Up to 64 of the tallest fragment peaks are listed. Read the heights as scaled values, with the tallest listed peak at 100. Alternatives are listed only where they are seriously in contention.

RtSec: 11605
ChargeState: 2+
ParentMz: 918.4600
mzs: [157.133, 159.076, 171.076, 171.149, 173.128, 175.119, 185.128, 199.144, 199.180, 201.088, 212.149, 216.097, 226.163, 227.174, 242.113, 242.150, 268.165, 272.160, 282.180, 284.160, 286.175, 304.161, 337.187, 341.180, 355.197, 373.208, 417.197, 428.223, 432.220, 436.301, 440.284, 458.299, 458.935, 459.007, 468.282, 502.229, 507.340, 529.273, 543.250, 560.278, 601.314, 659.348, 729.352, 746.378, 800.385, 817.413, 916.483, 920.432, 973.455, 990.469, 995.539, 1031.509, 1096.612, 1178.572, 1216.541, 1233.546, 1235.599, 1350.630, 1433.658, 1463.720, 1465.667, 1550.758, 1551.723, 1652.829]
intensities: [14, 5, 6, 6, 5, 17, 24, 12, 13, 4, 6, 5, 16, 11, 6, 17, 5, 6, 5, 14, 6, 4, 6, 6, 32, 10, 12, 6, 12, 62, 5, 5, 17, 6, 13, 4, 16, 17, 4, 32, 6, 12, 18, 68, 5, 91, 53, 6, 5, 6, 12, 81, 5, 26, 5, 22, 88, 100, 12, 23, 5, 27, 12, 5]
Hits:
1. IATSLDGFDVASVQQQ(deam)R	strong
Molecular formula: C78H126N22O29 | Error: -0.4 ppm | Bonds covered: 15 of 16 | Source protein: Perilipin-3 (PLIN3, O60664) | Position in protein: 214-230 | Species: Homo sapiens | Stretches of unproven order: I1-A2
Peaks accounted for: 1350.630 y12, 817.413 y7, 1235.599 y11, 1031.509 y9, 746.378 y6, 916.483 y8, 560.278 y4, 355.197 b4-H2O, 1178.572 y10, 185.128 b2, 1463.720 y13, 729.352 y6-NH3, 175.119 y1, 157.133 a2, 468.282 b5-H2O, 432.220 y3, 417.197 internal TSLD, 659.348 y5, 373.208 b4, 920.432 b9, 286.175 b3, 601.314 b6, 800.385 y7-NH3, 268.165 b3-H2O, 159.076 internal AS, 543.250 y4-NH3, 304.161 y2

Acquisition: Taxonomy: Homo sapiens. Experimental condition: strain: U2OS; material: whole cell lysate; method: SILAC (light vs heavy arginine), Q Exactive Top10 DDA. Digest: trypsin. Fragmentation method: HCD.